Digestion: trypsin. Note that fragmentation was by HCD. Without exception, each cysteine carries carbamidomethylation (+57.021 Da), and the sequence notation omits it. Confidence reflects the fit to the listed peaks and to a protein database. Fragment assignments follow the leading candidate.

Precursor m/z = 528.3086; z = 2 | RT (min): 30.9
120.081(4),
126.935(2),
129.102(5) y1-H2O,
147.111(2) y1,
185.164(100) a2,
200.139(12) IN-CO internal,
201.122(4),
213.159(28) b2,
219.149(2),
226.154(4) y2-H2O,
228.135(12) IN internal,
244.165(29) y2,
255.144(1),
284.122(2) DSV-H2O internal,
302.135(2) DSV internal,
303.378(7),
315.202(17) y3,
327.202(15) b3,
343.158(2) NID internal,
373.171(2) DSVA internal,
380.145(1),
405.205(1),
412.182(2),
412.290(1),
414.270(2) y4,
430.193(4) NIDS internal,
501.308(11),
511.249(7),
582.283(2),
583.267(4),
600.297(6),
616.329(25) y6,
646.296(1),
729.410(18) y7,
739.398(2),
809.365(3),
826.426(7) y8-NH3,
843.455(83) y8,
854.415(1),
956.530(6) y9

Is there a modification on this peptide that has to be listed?
No.

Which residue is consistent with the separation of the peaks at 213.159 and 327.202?
A gap of 114.043 fits asparagine (N), residue mass 114.043.

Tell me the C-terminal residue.
Lysine, i.e. K.

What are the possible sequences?
VINIDSVAPK
Confidence: 99%

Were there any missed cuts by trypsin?
None were missed.